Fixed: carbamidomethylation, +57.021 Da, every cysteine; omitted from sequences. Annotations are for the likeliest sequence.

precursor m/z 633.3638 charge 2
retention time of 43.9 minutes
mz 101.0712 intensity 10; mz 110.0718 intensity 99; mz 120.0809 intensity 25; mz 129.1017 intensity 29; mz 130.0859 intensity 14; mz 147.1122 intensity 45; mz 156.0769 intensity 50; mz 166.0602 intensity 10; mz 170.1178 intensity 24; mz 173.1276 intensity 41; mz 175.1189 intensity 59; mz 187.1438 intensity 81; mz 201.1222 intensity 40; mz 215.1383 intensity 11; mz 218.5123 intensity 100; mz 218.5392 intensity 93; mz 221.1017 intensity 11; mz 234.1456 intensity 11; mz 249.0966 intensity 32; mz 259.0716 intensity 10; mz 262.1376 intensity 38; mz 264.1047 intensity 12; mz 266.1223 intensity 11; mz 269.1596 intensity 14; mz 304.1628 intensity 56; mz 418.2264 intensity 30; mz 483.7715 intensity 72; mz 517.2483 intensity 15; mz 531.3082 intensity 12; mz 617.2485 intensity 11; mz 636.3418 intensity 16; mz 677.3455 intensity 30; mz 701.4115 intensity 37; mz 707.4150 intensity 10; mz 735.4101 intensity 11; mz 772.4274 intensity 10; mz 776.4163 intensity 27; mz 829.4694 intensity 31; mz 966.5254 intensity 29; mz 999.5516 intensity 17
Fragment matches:
- Imm-Q, 101.07
- Imm-H, 110.07
- y1-H2O+, 129.10
- y1-NH3+, 130.09
- y1+, 147.11
- a2+, 173.13
- b2+, 201.12
- y2+, 262.14
- internal HQ, 266.12
- y4+, 418.23
- y9++, 483.77
- y5+, 531.31
- b6+, 636.34
- y7+, 701.41
- a7+, 707.42
- b7+, 735.41
- y8+, 829.47
- y9+, 966.53
Putative peptide: SLVHQAVLGVDK
Reliability: confident, 99%
Mods: none
Monoisotopic mass: 1264.7139 Da
Share of listed intensity explained: 45%
Bonds covered: 9 of 11
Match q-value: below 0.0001
Source protein: Vinculin (Vinc, O46037)
Location: 364-375
Measured neutral mass: 1264.713 Da

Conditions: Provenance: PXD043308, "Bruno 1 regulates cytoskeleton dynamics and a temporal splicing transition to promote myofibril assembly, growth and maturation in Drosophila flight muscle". In terms of species, the sample is from Drosophila melanogaster. Sample conditions: material: flight muscle. For digestion, trypsin was used. Spectra were acquired by HCD fragmentation; the instrument was Q Exactive HF.